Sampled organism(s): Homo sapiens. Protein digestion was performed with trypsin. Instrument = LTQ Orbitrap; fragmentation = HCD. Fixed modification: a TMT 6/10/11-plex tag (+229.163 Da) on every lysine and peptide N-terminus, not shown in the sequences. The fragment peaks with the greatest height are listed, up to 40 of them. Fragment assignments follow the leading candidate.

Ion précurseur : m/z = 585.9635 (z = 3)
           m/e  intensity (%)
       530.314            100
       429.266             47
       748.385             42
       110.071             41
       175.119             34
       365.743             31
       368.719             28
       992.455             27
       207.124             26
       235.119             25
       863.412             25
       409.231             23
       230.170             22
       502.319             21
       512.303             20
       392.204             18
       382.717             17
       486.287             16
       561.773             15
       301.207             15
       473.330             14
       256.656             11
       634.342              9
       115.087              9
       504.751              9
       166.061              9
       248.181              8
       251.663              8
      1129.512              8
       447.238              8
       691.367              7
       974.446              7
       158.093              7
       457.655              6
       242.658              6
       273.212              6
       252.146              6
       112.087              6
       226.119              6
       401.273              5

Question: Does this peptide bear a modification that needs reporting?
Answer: No, none to report.

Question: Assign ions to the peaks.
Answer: 110.071 = H immonium; 112.087 = R-NH3 immonium; 158.093 = y1-NH3; 175.119 = y1; 207.124 = internal-PH-CO; 226.119 = internal-PQ; 230.170 = whole tag; 235.119 = internal-PH; 273.212 = a1; 301.207 = b1; 382.717 = b5^2; 392.204 = y3-NH3; 401.273 = a2; 409.231 = y3; 429.266 = b2; 447.238 = b6^2; 502.319 = a3; 504.751 = b7^2; 512.303 = b3-H2O; 530.314 = b3; 561.773 = b9^2; 634.342 = y5; 691.367 = y6; 748.385 = y7; 863.412 = y8; 974.446 = y9-H2O; 992.455 = y9; 1129.512 = y10

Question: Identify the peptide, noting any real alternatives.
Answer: AQTPHEDGGPQPHR (0.99)

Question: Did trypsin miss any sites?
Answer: No, none.

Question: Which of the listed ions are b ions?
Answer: b1, b2, b3, b5, b6, b7 and b9.